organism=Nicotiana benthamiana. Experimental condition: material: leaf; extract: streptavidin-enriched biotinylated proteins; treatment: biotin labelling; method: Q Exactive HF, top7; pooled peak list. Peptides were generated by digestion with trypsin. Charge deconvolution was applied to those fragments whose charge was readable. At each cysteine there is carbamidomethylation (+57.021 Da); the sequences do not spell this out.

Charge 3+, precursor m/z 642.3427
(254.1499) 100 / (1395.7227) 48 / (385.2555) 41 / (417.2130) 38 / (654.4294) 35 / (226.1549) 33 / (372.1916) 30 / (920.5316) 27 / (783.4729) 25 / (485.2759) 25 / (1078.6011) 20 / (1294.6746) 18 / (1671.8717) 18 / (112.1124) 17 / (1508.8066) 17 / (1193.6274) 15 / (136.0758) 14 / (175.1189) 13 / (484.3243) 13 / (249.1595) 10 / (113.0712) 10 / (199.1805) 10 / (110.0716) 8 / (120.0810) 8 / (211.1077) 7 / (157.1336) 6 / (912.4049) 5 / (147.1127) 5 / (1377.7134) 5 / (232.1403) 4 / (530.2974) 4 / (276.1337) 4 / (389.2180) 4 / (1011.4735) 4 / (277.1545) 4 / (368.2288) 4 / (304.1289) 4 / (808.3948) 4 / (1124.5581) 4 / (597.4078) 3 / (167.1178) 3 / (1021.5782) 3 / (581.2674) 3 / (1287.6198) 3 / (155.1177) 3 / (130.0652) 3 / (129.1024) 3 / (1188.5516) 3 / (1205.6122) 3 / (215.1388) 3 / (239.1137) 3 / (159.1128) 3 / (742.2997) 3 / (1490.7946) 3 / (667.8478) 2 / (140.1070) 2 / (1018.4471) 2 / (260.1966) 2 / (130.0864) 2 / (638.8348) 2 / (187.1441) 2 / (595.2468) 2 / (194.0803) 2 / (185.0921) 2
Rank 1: (+26)-LNYLTTDGTHEGLVPLR
How sure: 90%
Modified residues: an acetaldehyde adduct on the N-terminus; Theoretical neutral mass: 1924.0054 Da; Mass error: +0.4 ppm; Matched intensity: 76%; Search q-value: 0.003; Observed mass: 1924.006 Da; Stretches of unproven order: P15-L16
Fragment annotation:
| m/z | ion |
|---|---|
| 110.0716 | imm H |
| 112.1124 | a1 |
| 136.0758 | imm Y |
| 140.1070 | b1 |
| 175.1189 | y1 |
| 187.1441 | internal LT-CO |
| 215.1388 | internal LT |
| 226.1549 | a2 |
| 239.1137 | internal TH |
| 249.1595 | internal YL-CO |
| 254.1499 | b2 |
| 277.1545 | internal YL |
| 368.2288 | y3-NH3 |
| 385.2555 | y3 |
| 389.2180 | a3 |
| 417.2130 | b3 |
| 484.3243 | y4 |
| 530.2974 | b4 |
| 597.4078 | y5 |
| 638.8348 | y12-H2O++ |
| 654.4294 | y6 |
| 783.4729 | y7 |
| 920.5316 | y8 |
| 1021.5782 | y9 |
| 1078.6011 | y10 |
| 1193.6274 | y11 |
| 1294.6746 | y12 |
| 1377.7134 | y13-H2O |
| 1395.7227 | y13 |
| 1490.7946 | y14-H2O |
| 1508.8066 | y14 |
| 1671.8717 | y15 |